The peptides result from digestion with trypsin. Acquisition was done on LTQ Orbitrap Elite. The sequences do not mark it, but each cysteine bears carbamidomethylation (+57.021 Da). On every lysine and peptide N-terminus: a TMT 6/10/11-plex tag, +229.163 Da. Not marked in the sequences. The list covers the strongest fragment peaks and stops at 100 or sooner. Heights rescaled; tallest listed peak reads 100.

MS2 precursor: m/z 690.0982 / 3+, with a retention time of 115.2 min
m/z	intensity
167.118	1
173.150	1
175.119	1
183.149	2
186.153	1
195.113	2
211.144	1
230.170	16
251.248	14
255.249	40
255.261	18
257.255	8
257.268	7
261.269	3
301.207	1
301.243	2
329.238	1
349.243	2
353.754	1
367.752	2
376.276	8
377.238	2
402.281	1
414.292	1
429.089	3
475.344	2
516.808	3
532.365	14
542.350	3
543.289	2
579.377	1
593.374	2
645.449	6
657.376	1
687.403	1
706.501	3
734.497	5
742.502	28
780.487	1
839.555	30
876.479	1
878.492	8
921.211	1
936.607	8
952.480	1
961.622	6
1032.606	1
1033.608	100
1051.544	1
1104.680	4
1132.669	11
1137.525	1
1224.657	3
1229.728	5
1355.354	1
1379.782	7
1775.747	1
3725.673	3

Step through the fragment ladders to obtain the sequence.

The precursor's neutral mass is 2067.273 Da, given m/z 690.0982 and charge 3+.

y ions: C-terminus first, starting mass water plus a proton (19.018):
y1 376.276: +357.258 = K(+229.16)
y2 475.344: +99.068 = V
y3 532.365: +57.021 = G
y4 645.449: +113.084 = L/I
y5 742.502: +97.053 = P
y6 839.555: +97.053 = P
y7 936.607: +97.052 = P
From the last y ion to the intact peptide (MH+): 1131.67 = an unresolved gap

From the N-terminus, the b series, with one proton (1.007) as its origin:
b1 377.238: +376.231 = F with the terminal +229.16
b2 734.497: +357.259 = K(+229.16)
b ion 1033.608: +299.111 = an unresolved gap
b ion 1132.669: +99.061 = V
b ion 1229.728: +97.059 = P

That gives FK<299.111>VPPPLGVK; these steps do not settle the rest. I and L are not distinguished.

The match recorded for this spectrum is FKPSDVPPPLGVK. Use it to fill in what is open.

299.111: PSD, 299.112 by calculation
The whole peptide comes to 2067.270 Da, against 2067.273 measured.

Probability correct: 99%
Peak annotations:
- internal PP-CO, 167.118
- internal PL-CO, 183.149
- internal PP, 195.113
- internal PL, 211.144
- intact tag, 230.170
- a1, 349.243
- b2(2+), 367.752
- y1, 376.276
- b1, 377.238
- y2, 475.344
- y3, 532.365
- internal KPS, 542.350
- y4, 645.449
- internal KPSD, 657.376
- a2, 706.501
- b2, 734.497
- y5, 742.502
- y6, 839.555
- y7, 936.607
- b5, 1033.608
- a6, 1104.680
- b6, 1132.669
- b7, 1229.728